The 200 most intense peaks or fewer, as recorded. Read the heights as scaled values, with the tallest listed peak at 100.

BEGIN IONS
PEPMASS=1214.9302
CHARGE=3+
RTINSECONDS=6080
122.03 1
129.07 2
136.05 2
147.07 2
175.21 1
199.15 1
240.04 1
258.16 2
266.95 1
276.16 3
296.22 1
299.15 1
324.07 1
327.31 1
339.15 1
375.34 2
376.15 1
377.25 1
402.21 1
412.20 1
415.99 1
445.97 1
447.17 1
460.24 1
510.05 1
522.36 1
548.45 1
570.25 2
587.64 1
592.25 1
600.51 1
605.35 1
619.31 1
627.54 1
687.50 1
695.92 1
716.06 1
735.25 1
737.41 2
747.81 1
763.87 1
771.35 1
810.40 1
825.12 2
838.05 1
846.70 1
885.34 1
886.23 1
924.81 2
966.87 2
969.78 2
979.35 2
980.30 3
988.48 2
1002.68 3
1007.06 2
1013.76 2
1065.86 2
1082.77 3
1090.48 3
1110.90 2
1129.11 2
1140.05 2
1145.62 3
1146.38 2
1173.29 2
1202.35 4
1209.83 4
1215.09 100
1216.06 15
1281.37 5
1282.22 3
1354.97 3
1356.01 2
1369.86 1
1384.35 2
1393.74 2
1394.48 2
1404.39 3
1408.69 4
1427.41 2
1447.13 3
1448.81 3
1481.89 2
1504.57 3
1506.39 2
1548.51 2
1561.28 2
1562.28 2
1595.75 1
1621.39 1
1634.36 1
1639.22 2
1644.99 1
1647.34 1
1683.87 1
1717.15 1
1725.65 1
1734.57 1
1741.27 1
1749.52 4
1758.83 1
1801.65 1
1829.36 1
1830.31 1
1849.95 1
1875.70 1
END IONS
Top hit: VVRSYEELEENYTRAYSEALSAFGNGALFVEK isolated at M+1 (prob. 45%); or VVRSYEELEEN(+0.98)YTRAYSEALSAFGNGALFVEK (prob. 20%); or VVRSYEELEENYTRAYSEALSAFGN(+0.98)GALFVEK (prob. 10%)
Annotation for the leading candidate:
  129.07 y1-18
  136.05 imm(Y)
  147.07 y1
  199.15 b2
  276.16 y2
  327.31 a3
  375.34 y3
  522.36 y4
  605.35 b5
  846.70 y23(3+)
  885.34 b14(2+)
  1065.86 y20(2+)
  1145.62 b19(2+)
  1202.35 b20(2+)
  1281.37 b22(2+)
  1354.97 b23(2+)
  1504.57 b27(2+)
  1595.75 b13-17
  1634.36 b29(2+)
  1683.87 b30(2+)

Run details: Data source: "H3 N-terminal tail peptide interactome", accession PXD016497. This one is from Xenopus laevis. Sample conditions: material: egg extract; extract: biotinylated H3.3 N-terminal tail peptide pull-down, streptavidin beads. enzyme=trypsin. Tandem mass spectra were obtained on Orbitrap Fusion by means of HCD fragmentation. Fragment m/z values are accurate only to about 0.5.